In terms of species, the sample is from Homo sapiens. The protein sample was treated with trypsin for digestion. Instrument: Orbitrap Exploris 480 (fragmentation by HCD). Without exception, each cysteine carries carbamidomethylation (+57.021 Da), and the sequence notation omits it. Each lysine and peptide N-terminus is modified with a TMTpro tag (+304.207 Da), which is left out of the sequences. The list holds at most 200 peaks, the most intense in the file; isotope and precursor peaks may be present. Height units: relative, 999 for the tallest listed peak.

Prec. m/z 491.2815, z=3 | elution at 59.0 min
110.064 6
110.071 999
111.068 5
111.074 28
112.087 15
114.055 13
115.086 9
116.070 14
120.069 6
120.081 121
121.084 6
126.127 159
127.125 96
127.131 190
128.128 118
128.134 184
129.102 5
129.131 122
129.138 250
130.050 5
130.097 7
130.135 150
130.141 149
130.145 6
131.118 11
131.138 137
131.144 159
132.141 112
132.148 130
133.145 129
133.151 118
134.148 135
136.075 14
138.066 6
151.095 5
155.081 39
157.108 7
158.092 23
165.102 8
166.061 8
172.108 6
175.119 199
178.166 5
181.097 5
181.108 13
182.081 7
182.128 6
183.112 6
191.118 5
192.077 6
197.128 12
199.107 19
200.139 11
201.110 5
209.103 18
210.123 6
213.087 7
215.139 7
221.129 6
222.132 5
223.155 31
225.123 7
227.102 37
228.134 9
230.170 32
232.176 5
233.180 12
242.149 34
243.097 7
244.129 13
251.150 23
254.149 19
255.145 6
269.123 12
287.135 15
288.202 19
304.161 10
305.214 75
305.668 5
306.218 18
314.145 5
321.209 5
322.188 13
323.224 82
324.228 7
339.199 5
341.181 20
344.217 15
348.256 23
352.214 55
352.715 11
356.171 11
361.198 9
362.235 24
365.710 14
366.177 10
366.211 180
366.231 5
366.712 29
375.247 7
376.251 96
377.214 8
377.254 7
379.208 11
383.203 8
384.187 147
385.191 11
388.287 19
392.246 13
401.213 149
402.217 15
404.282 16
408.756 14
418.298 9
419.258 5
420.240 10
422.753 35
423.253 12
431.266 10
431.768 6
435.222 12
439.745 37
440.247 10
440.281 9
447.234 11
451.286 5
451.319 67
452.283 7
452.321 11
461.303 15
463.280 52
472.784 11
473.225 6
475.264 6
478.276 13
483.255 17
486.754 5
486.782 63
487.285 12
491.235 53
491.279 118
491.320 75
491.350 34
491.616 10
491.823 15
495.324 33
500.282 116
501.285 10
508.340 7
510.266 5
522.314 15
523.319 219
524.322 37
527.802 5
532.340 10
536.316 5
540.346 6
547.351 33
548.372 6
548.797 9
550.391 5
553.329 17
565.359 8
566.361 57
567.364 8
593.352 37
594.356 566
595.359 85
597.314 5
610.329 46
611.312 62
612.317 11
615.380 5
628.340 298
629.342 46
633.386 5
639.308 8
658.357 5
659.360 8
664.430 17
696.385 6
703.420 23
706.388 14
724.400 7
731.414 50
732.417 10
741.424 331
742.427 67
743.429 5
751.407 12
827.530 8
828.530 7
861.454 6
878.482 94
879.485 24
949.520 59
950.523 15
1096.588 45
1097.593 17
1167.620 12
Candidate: AFAHLQVPER [0.99]
Theoretical neutral mass: 1470.8268 Da; Precursor mass error: -2.8 ppm; Source protein: Basement membrane-specific heparan sulfate proteoglycan core protein (HSPG2, P98160); Measured neutral mass: 1470.823 Da; Residues whose order the peaks leave open: none
Peaks accounted for: 110.071 is imm H, 111.074 is imm H isotope, 112.087 is imm R-NH3, 120.081 is imm F, 121.084 is imm F isotope, 126.127 is tag reporter, 127.125 is tag reporter, 127.131 is tag reporter, 128.128 is tag reporter, 128.134 is tag reporter, 129.131 is tag reporter, 129.138 is tag reporter, 130.135 is tag reporter, 130.141 is tag reporter, 130.145 is tag reporter, 131.138 is tag reporter, 131.144 is tag reporter, 132.141 is tag reporter, 132.148 is tag reporter, 133.145 is tag reporter, 133.151 is tag reporter, 134.148 is tag reporter, 157.108 is y1-H2O, 158.092 is y1-NH3, 175.119 is y1, 181.108 is internal AH-CO, 197.128 is internal VP, 199.107 is internal PE-CO, 200.139 is internal QV-CO, 201.110 is y3²⁺, 209.103 is internal AH, 223.155 is internal HL-CO, 227.102 is internal PE, 228.134 is internal QV, 242.149 is internal LQ, 251.150 is internal HL, 287.135 is y2-NH3, 304.161 is y2, 305.214 is intact tag, 305.668 is y5-H2O²⁺, 306.218 is intact tag isotope, 322.188 is internal AHL, 348.256 is a1, 356.171 is internal FAH, 366.211 is b4²⁺, 366.712 is b4²⁺ isotope, 376.251 is b1, 377.254 is b1 isotope, 379.208 is internal HLQ, 383.203 is y3-H2O, 384.187 is y3-NH3, 385.191 is y3-NH3 isotope, 401.213 is y3, 402.217 is y3 isotope, 422.753 is b5²⁺, 423.253 is b5²⁺ isotope, 439.745 is y7²⁺, 440.247 is y7²⁺ isotope, 475.264 is y8²⁺, 478.276 is internal HLQV, 483.255 is y4-NH3, 486.782 is b6²⁺, 487.285 is b6²⁺ isotope, 491.279 is prec³⁺, 491.616 is prec³⁺ isotope, 495.324 is a2, 500.282 is y4, 501.285 is y4 isotope, 523.319 is b2, 524.322 is b2 isotope, 527.802 is b7-NH3²⁺, 536.316 is b7²⁺, 548.797 is y9²⁺, 566.361 is a3, 567.364 is a3 isotope, 594.356 is b3, 595.359 is b3 isotope, 610.329 is y5-H2O, 611.312 is y5-NH3, 612.317 is y5-NH3 isotope, 628.340 is y5, 629.342 is y5 isotope, 703.420 is a4, 724.400 is y6-NH3, 731.414 is b4, 732.417 is b4 isotope, 741.424 is y6, 742.427 is y6 isotope, 743.429 is y6 2nd isotope, 861.454 is y7-NH3, 878.482 is y7, 879.485 is y7 isotope, 949.520 is y8, 950.523 is y8 isotope, 1096.588 is y9, 1097.593 is y9 isotope